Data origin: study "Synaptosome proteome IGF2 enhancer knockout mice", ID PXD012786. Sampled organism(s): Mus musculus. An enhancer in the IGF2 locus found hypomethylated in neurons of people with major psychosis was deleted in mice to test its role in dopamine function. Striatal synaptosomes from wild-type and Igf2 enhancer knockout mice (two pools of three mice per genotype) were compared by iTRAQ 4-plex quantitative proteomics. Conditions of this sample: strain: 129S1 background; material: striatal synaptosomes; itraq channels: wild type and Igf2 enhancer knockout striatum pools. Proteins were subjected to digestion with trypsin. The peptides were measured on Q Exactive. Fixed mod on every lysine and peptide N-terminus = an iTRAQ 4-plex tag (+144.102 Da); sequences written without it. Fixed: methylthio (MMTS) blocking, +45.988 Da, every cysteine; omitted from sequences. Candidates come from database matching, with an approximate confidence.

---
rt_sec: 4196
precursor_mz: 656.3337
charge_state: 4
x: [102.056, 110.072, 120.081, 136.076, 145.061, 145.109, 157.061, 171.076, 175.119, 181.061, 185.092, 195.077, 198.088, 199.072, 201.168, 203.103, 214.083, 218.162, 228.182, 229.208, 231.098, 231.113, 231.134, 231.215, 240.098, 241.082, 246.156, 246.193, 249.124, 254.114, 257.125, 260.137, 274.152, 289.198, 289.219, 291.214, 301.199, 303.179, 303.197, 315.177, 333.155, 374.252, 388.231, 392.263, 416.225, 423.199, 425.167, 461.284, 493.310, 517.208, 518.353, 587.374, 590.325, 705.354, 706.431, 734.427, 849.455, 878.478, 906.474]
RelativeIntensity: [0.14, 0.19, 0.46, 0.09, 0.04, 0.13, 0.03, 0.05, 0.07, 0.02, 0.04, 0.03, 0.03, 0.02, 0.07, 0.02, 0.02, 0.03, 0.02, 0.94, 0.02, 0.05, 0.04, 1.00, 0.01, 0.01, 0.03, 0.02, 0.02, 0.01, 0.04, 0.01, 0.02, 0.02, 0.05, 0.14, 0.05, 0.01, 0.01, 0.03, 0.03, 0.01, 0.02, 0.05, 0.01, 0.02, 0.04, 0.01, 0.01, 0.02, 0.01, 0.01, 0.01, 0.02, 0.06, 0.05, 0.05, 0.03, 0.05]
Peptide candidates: {"TKSEN(deam)GLEFTSSGSANTETTK": 0.85, "anything else": 0.15}
Mods: deamidation on N5 | Calculated monoisotopic mass: 2621.3034 Da | Precursor mass error: +0.9 ppm | Explained intensity: 28% | Bond coverage: 9 of 20 | Source protein: Non-selective voltage-gated ion channel VDAC1 (Vdac1, Q60932) | Organism: Mus musculus | Measured neutral mass: 2621.306 Da
Peak annotations: E immonium 102.056, F immonium 120.081, whole tag 145.109, a1 218.162, b1 246.156, y1 291.214, b3++ 303.197, y2-H2O 374.252, y2 392.263, b5-H2O++ 416.225, y3 493.310, b2 518.353, b3-H2O 587.374, a4 706.431, b4 734.427, b5 849.455, a6 878.478, b6 906.474